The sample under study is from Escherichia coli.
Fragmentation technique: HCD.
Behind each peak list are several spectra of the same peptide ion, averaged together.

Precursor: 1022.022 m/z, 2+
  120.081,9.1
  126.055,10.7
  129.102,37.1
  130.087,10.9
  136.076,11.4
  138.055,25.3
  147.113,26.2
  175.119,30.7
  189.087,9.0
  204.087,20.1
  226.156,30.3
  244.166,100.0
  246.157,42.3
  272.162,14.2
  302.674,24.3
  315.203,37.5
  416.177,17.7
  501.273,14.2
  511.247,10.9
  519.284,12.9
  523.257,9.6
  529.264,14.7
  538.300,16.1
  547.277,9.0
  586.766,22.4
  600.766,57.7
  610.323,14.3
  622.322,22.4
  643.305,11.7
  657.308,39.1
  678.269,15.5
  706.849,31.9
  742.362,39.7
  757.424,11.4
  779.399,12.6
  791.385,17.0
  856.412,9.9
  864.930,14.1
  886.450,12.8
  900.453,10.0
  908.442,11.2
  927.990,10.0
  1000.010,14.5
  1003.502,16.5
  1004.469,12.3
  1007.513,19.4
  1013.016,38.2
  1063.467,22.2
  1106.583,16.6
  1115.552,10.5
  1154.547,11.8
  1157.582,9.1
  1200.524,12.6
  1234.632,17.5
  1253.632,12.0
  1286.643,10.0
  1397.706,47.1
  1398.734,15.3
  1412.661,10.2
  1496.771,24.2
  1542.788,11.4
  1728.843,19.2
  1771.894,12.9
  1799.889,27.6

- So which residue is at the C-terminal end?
  Lysine, K.

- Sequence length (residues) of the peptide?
  Residues: 20.

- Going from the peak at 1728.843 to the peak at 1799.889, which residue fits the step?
  The match is alanine (A): gap 71.046, residue mass 71.037.

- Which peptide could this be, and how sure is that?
  TSSTGLVYQVVEAGKGEAPK with a sodium ion in place of a proton (+21.982 Da); the site is not settled
Chance of being right: 0.99
Competing matches: none

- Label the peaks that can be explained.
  {"147.113": "y1", "244.166": "y2", "315.203": "y3", "501.273": "y5", "757.424": "y8", "908.442": "y9", "1007.513": "y10", "1106.583": "y11", "1234.632": "y12", "1397.706": "y13", "1496.771": "y14", "927.990": "y18 2+", "189.087": "b2", "547.277": "b6", "1286.643": "b12", "1542.788": "b15", "1728.843": "b17", "864.930": "b17 2+", "1799.889": "b18", "900.453": "b18 2+", "129.102": "y1-H2O", "130.087": "y1-NH3", "226.156": "y2-H2O", "416.177": "b5-H2O", "529.264": "b6-H2O", "791.385": "b8-H2O", "856.412": "b17-NH3 2+", "519.284": "a6", "1771.894": "a18", "1013.016": "precursor-H2O 2+", "272.162": "int(TGL)", "136.076": "imm. Y"}

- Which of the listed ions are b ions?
  b2, b6, b12, b15, b17 and b18.